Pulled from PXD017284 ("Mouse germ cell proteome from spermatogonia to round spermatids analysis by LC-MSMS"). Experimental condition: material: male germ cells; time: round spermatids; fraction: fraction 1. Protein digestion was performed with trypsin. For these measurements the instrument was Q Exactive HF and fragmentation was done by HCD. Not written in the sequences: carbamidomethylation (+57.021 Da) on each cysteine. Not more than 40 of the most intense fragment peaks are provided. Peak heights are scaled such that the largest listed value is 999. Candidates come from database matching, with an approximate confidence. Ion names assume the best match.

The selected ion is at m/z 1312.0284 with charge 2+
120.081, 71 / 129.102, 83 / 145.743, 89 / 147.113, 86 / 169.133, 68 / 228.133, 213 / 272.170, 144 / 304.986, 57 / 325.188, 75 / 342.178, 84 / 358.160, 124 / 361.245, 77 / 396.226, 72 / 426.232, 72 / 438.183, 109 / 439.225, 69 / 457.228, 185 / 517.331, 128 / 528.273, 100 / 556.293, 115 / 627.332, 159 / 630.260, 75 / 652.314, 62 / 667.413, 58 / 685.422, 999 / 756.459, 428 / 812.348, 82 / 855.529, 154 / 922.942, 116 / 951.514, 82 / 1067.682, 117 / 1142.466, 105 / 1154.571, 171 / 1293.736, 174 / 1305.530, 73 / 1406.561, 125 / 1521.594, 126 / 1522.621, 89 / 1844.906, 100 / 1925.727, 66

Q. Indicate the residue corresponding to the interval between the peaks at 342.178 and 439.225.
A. The gap is 97.047, which matches proline (P), residue mass 97.053.

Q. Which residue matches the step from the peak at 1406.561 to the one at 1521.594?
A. It works out to 115.033, which fits asparagine (N) with deamidation (residue mass 115.027).

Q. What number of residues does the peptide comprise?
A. It contains 22 residues.

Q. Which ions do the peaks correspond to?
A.
y1	147.113
y3	438.183
y5	652.314
y6	812.348
y9	1142.466
y10	1305.530
y11	1406.561
y12	1521.594
y16	1925.727
b2	228.133
b3	342.178
b4	439.225
y1-H2O	129.102
internal LNP	325.188

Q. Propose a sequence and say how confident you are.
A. NLNPVCGTDMN(+0.98)TYSNECTLCMK
Certainty: 98%
Lower-ranked matches: none close

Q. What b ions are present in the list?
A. b2, b3 and b4.

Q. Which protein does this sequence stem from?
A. Serine protease inhibitor Kazal-type 2 (Spink2, Q8BMY7), residues 49 to 70.